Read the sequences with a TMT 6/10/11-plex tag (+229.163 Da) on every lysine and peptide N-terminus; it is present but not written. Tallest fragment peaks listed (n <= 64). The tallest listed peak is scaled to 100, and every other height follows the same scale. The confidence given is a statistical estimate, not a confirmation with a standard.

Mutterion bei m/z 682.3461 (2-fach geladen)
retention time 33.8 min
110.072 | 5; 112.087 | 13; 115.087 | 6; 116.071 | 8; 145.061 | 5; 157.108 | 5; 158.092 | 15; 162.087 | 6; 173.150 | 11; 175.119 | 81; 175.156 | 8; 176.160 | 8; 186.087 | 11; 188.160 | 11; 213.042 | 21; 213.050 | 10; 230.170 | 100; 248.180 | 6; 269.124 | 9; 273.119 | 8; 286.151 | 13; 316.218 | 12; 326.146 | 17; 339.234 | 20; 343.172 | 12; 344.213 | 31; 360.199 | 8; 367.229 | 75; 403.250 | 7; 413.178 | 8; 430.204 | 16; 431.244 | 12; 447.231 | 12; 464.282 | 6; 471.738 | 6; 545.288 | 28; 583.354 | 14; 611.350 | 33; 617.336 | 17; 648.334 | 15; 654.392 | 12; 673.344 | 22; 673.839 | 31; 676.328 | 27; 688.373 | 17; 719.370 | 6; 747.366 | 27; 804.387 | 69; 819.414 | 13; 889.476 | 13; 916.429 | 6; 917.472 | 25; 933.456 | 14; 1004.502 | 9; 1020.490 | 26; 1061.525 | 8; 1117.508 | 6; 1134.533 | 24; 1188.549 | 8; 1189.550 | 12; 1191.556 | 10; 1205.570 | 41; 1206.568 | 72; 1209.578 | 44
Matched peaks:
- 175.119: y1
- 360.199: y3
- 447.231: y4
- 617.336: y6
- 688.373: y7
- 819.414: y8
- 933.456: y9
- 1020.490: y10
- 344.213: b1
- 431.244: b2
- 545.288: b3
- 676.328: b4
- 747.366: b5
- 804.387: b6
- 917.472: b7
- 1004.502: b8
- 1061.525: b9
- 157.108: y1-H2O
- 158.092: y1-NH3
- 286.151: y2-NH3
- 343.172: y3-NH3
- 430.204: y4-NH3
- 916.429: y9-NH3
- 316.218: a1
- 403.250: a2
- 648.334: a4
- 719.370: a5
- 889.476: a7
- 673.344: precursor-H2O++
- 673.839: precursor-NH3++
- 145.061: int SG
- 186.087: int GQ
- 273.119: int SGQ
- 112.087: imm(R-NH3)
- 230.170: whole tag
Rank 1: NSNMAGISGQR
Est. probability: 99%
PTMs: only the fixed ones
Formula: C51[13C]4H95N18[15N]O19S
Monoisotopic mass: 1362.6877 Da
Matched intensity: 59%
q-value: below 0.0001
Observed mass: 1362.678 Da
Stretches of unproven order: none

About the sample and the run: Taxonomy: Equus caballus. The sample: strain: Warmblood; material: gluteus medius muscle; mixed groups: myofibrillar myopathy and control horses in one TMT10 set; extract: RIPA buffer protein extract, tryptic peptides. Peptides were generated by digestion with trypsin. Instrument | Q Exactive HF.